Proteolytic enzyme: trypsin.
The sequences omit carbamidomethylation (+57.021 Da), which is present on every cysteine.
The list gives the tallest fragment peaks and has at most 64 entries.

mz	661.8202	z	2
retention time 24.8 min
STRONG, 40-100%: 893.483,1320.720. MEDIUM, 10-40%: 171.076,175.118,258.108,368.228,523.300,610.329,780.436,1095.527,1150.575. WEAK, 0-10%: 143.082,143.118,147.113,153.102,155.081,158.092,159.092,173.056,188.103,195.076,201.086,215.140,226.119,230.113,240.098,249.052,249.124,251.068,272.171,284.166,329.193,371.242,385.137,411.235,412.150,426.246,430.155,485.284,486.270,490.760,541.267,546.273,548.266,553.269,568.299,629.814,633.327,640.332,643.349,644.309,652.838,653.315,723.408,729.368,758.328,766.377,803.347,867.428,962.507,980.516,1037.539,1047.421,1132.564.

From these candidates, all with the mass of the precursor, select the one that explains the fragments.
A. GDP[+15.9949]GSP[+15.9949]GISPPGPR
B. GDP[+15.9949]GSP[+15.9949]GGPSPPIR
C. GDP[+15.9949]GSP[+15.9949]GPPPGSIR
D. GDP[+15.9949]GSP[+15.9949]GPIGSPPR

A (GDP[+15.9949]GSP[+15.9949]GISPPGPR). Count the b and y ions that match: 15 for A, 10 for B, 10 for C and 11 for D.

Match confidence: good, 90%
Peaks accounted for: {"internal P[+15.9949]G-CO": 143.08, "internal PG": 155.08, "y1-NH3": 158.09, "internal P[+15.9949]G": 171.08, "b2": 173.06, "y1": 175.12, "internal SP[+15.9949]": 201.09, "a3": 258.11, "y2": 272.17, "y3": 329.19, "b5-H2O": 412.15, "y4": 426.25, "b5": 430.16, "y10(2+)": 490.76, "y5": 523.30, "y6": 610.33, "parent-NH3(2+)": 653.32, "y7": 723.41, "y8": 780.44, "y9": 893.48, "y10-H2O": 962.51, "y10": 980.52, "y11": 1037.54, "y12-H2O": 1132.56, "y12": 1150.58}